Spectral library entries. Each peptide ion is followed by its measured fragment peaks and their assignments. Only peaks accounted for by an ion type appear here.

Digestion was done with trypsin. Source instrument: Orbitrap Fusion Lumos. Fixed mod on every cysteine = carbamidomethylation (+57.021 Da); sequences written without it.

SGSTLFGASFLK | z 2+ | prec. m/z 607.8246
120.080	55	F immonium
129.102	38	y(1)-H2O
130.086	33	y(1)-NH3
145.061	120	b(2)
147.112	79	y(1)
171.076	58	ST-H2O internal
187.144	62	TL-CO internal
189.087	23	ST internal
214.082	92	b(3)-H2O
215.139	32	TL internal
232.093	59	b(3)
233.164	43	LF-CO internal
235.107	25	SF internal
260.197	107	y(2)
261.159	35	LF internal
315.130	196	b(4)-H2O
333.141	34	b(4)
363.166	59	FGAS internal
407.265	95	y(3)
418.229	55	a(5)
428.214	77	b(5)-H2O
446.225	27	b(5)
494.298	112	y(4)
565.334	76	y(5)
622.356	500	y(6)
751.413	39	y(7)-H2O
769.424	999	y(7)
882.508	320	y(8)
983.553	111	y(9)
1070.585	53	y(10)
Confidence in the match: 99%

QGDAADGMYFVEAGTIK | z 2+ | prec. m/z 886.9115
147.112	87	y(1)
169.060	66	b(2)-NH3
244.092	76	GDA internal
260.197	92	y(2)
283.104	135	b(3)-H2O
284.088	343	b(3)-NH3
301.113	120	b(3)
354.142	100	b(4)-H2O
355.125	327	b(4)-NH3
418.266	158	y(4)
425.178	68	b(5)-H2O
426.163	147	b(5)-NH3
489.303	225	y(5)
540.207	108	b(6)-H2O
598.212	135	b(7)-NH3
618.344	247	y(6)
717.414	123	y(7)
864.480	180	y(8)
891.325	107	b(9)-H2O
1027.542	578	y(9)
1038.404	93	b(10)-H2O
1197.603	60	y(11)-H2O
1215.620	999	y(11)
1330.636	111	y(12)
Confidence in the match: 99%